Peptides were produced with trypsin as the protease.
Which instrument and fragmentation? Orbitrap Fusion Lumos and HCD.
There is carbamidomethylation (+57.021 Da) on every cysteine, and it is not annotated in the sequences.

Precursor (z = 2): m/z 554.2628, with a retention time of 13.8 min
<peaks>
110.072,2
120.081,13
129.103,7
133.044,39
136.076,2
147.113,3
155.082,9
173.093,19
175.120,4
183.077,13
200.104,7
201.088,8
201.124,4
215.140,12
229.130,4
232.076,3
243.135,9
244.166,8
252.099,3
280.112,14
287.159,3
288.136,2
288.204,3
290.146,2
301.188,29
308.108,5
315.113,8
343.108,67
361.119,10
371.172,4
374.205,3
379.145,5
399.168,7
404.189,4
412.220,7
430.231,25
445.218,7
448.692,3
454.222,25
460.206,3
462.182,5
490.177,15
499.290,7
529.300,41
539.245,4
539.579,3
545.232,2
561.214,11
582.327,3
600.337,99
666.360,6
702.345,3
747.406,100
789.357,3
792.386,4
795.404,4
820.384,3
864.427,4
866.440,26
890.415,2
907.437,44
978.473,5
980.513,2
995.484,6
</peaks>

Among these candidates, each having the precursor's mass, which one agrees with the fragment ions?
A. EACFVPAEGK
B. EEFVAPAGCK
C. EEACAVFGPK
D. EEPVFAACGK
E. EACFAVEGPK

Answer: E

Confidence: 0.99
Peak annotations: 747.406 (y7), 600.337 (y6), 343.108 (b3-H2O), 907.437 (y8), 529.300 (y5), 133.044 (imm. C(cam)), 301.188 (y3), 430.231 (y4), 454.222 (y8 2+), 173.093 (a2), 490.177 (b4-H2O), 280.112 (internal-CF-CO), 120.081 (imm. F), 183.077 (b2-H2O), 561.214 (b5-H2O), 361.119 (b3), 155.082 (internal-GP), 244.166 (y2), 201.088 (b2), 445.218 (y8-H2O 2+), 412.220 (y4-H2O), 129.103 (y1-H2O), 978.473 (y9), 379.145 (internal-ACF), 308.108 (internal-CF), 232.076 (internal-AC), 147.113 (y1), 582.327 (y6-H2O), 374.205 (y7 2+), 890.415 (y8-NH3)